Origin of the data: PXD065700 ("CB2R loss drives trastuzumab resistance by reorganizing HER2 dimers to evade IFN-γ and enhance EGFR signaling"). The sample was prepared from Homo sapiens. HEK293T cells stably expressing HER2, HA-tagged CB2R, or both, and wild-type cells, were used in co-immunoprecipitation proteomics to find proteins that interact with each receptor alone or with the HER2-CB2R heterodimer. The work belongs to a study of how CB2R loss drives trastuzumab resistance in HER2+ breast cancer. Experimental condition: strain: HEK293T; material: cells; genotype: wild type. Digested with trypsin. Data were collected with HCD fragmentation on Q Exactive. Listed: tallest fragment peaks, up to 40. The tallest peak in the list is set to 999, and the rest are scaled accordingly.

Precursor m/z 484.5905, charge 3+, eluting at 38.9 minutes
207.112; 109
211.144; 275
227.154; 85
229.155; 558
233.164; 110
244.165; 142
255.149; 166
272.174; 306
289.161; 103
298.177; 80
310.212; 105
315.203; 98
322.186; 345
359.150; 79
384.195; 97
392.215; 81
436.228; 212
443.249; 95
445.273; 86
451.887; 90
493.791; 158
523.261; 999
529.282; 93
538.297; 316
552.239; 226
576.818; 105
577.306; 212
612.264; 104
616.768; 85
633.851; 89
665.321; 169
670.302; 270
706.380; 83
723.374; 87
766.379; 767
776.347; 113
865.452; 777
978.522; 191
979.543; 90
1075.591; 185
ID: (+57.02)-QPWSIPVLPDDK
Confidence: low
Next best: ALDTMNFDVIKGK (very low)
Neutral mass: 1450.750 Da
Annotation, taking the likeliest candidate: 255.149 = a2 | 298.177 = int SIP | 310.212 = int IPV | 359.150 = y3-H2O | 392.215 = y7++ | 633.851 = y11++ | 766.379 = b6 | 865.452 = b7 | 978.522 = b8 | 1075.591 = b9